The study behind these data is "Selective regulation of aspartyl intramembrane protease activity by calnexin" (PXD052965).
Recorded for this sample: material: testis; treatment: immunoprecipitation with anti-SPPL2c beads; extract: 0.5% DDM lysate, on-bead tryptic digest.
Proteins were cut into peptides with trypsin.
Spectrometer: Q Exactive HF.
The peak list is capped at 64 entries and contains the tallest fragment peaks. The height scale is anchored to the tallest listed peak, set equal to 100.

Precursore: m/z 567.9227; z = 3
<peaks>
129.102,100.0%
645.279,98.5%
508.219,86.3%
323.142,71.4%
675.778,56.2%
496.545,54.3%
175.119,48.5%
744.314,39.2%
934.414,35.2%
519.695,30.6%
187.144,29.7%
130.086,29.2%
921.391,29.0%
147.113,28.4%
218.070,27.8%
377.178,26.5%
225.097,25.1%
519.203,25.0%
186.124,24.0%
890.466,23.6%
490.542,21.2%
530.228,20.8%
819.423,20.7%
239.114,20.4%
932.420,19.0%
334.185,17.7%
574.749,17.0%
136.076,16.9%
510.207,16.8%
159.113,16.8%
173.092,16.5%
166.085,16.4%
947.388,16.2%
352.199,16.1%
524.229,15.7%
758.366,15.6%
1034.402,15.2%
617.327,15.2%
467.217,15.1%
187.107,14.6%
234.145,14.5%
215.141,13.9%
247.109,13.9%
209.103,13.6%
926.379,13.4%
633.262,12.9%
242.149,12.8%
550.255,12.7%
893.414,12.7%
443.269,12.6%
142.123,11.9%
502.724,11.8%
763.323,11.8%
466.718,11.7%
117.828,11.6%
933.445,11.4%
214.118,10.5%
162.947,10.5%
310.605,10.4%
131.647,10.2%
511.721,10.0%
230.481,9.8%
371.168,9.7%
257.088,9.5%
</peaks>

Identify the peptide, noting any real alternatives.
LTHSDSESSLHMSDR [0.99]

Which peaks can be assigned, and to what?
y5 at 645.279; y4 at 508.219; y5²⁺ at 323.142; y12²⁺ at 675.778; y13³⁺ at 496.545; y1 at 175.119; y13²⁺ at 744.314; a2 at 187.144; y3 at 377.178; y14³⁺ at 530.228; y8 at 932.420; b3-H2O at 334.185; y10²⁺ at 574.749; b3 at 352.199; y6 at 758.366; b2 at 215.141; b9-H2O at 926.379; y8²⁺ at 466.718; y6-NH3²⁺ at 371.168